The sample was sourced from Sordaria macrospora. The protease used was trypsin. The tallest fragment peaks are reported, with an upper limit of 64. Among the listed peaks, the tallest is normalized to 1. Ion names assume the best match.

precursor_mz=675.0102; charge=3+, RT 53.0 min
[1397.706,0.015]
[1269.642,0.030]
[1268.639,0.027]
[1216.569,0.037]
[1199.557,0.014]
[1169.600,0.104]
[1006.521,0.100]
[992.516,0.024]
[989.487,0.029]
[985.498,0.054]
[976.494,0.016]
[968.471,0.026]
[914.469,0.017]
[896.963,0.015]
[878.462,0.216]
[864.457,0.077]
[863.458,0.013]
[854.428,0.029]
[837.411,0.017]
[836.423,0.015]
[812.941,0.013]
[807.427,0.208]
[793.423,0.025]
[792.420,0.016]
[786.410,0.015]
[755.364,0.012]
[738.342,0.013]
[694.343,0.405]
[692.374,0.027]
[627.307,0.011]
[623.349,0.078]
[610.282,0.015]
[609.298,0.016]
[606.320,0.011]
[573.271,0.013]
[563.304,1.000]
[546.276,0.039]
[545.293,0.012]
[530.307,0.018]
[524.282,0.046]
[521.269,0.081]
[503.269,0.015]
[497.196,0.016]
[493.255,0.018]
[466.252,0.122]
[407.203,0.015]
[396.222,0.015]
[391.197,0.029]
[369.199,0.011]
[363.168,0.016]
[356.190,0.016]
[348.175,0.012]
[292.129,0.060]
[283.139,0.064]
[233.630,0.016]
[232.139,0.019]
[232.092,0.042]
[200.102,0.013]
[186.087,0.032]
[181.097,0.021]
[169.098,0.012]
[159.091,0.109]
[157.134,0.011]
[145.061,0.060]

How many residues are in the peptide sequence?
Residues: 19.

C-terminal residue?
Arginine (R).

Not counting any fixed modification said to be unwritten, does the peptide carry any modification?
No.

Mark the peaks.
y2 +GR	232.139
y3 +H	369.199
y4 +P	466.252
y4++	233.630
y5 +P	563.304
y6 +M	694.343
y7 +I	807.427
y8 +A	878.462
y9 +Q	1006.521
y10 +Y	1169.600
y11 +V	1268.639
b2 +SG	145.061
b3 +S	232.092
b7	627.307
b8 +Q	755.364
b9 +V	854.428
y5-NH3	546.276
y9-NH3	989.487
b6-NH3	497.196
b7-H2O	609.298
b7-NH3	610.282
b8-NH3	738.342
b9-H2O	836.423
b9-NH3	837.411
b12-NH3	1199.557
internal-PA	169.098
internal-AN	186.087
internal-QA	200.102
internal-PAN	283.139
internal-YQ	292.129
internal-NLQ	356.190
internal-QVY	391.197
internal-PANL	396.222
internal-PANLQ	524.282
internal-PANLQV	623.349
y11 isotope	1269.642

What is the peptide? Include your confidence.
SGSPANLQVYQAIMPPHGR
Match probability: 0.99
Competing matches: -

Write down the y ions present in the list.
y2, y3, y4, y5, y6, y7, y8, y9, y10 and y11.

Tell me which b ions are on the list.
b2, b3, b7, b8 and b9.